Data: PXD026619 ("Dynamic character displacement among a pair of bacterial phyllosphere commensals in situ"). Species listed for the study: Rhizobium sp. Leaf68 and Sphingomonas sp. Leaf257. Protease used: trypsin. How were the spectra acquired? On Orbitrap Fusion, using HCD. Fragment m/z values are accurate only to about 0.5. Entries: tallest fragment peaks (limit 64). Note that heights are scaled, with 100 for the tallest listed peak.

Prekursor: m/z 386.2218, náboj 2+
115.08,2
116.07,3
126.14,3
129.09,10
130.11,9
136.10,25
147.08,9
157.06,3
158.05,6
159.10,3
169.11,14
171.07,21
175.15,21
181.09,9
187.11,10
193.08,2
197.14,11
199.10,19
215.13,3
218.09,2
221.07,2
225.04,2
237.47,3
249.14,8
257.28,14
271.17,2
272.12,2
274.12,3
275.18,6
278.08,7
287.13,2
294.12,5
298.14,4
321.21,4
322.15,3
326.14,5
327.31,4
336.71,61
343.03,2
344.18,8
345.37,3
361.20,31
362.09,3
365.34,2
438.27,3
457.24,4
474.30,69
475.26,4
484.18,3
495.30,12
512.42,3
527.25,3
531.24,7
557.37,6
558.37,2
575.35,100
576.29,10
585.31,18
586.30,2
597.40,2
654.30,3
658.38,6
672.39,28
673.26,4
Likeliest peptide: VPTLGER (confidence 99%)
Mods: none | Explained intensity: 58% | Backbone bonds with an ion: 5 of 6 | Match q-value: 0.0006 | Neutral mass: 770.429 Da
Peak labels: y5 575.35; y4 474.30; y6^2+ 336.71; y3 361.20; y6 672.39; y1 175.15; a2 169.11; b2 197.14; y5 isotope 576.29; y3-17 344.18; y5-18 557.37; y6 isotope 673.26; y4-17 457.24; y4 isotope 475.26; b3 298.14; y3 isotope 362.09; y2-17 287.13; b6 597.40